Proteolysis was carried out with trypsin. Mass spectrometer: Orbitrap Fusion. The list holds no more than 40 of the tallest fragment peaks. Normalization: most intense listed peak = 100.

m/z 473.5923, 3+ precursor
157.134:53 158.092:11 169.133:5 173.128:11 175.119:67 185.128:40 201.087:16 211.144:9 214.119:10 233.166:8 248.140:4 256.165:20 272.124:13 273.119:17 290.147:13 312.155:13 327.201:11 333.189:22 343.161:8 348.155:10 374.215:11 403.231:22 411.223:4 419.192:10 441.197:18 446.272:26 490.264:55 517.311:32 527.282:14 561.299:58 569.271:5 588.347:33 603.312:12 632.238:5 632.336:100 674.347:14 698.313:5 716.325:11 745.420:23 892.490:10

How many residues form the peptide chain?
Peptide length = 14 residues.

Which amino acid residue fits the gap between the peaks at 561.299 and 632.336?
Observed difference: 71.037. Matching residue: alanine (A). Residue mass: 71.037.

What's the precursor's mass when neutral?
In daltons, 1417.755, from (m/z − 1.00728) × 3.

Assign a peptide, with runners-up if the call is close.
ALAAAEFIAASIDR [0.99]

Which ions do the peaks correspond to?
mz,ion
157.134,a2
158.092,y1-17
175.119,y1
185.128,b2
201.087,internal-AE
214.119,internal-AAA
256.165,b3
272.124,internal-AAE
273.119,y2-17
290.147,y2
327.201,b4
343.161,internal-AAAE
348.155,internal-AEF
403.231,y3
419.192,internal-AAEF
490.264,y4
527.282,b6
561.299,y5
632.336,y6
674.347,b7
745.420,y7
892.490,y8
Apparently also in the isolation window: QFPVDEIAALASR [z=3] - y3 333.189, y4 446.272, y5 517.311, y6 588.347, b6 716.325